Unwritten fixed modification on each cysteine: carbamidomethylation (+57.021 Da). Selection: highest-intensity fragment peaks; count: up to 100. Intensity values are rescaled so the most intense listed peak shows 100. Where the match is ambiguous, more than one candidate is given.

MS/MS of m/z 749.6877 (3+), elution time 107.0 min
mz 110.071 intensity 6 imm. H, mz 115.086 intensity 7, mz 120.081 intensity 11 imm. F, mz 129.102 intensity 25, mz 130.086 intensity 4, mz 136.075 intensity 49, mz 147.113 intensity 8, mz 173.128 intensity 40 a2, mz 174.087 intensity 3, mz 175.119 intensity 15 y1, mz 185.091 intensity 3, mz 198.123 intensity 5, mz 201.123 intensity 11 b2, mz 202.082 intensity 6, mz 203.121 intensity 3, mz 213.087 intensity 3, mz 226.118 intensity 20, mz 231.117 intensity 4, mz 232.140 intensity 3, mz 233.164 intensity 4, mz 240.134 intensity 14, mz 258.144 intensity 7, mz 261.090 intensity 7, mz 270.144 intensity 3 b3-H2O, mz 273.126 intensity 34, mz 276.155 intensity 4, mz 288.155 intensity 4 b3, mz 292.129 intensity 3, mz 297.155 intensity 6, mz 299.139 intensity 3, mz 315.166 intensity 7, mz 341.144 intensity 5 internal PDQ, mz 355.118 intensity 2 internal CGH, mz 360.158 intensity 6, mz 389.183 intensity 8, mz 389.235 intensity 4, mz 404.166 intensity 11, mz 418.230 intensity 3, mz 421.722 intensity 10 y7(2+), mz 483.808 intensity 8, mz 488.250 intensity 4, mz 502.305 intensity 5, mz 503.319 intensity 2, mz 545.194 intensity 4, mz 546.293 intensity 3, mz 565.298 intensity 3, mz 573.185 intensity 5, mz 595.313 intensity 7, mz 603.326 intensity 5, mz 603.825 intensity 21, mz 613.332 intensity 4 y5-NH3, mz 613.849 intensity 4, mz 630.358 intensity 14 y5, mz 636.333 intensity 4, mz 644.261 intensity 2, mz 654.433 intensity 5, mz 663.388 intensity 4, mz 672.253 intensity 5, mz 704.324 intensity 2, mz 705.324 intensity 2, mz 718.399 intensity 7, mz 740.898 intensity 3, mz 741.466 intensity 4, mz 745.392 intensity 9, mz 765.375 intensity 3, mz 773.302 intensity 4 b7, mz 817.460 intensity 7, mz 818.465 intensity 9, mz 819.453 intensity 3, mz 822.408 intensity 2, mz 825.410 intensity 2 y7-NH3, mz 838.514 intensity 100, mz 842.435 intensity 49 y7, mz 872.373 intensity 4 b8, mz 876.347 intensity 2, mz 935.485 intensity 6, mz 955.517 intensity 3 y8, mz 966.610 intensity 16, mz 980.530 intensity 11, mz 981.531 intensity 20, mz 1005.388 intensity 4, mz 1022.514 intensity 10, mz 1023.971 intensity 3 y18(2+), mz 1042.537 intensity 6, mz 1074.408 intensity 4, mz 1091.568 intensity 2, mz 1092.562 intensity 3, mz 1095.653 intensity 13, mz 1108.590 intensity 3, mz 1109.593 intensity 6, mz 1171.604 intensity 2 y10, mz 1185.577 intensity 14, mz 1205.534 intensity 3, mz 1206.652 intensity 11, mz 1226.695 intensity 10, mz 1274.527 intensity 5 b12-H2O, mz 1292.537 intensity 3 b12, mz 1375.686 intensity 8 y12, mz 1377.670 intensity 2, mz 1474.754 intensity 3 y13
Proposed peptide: SLSMCGHVGFESLPDQLVDR - almost certain, 99%
Modifications: only the fixed ones
Elemental formula: C95H151N27O32S2
Mass error: -2.1 ppm
Intensity explained: 24%
Bond coverage: 9 of 19
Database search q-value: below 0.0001
From protein: Septin-10 (Septin10, Q8C650)
Measured neutral mass: 2246.041 Da
Looks chimeric with: AGYPQYVSEILEK (2+), giving 147.11 y1; 276.16 y2; 292.13 b3; 389.18 b4; 718.40 y6; 817.46 y7; 980.53 y8; 1108.59 y9

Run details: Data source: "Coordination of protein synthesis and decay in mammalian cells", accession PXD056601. In terms of species, the sample is from Mus musculus. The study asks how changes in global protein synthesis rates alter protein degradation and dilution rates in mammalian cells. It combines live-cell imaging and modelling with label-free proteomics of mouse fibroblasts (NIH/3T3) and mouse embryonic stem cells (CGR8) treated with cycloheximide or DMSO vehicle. The protease here was trypsin. Fragmentation: HCD; instrument: Orbitrap Exploris 480.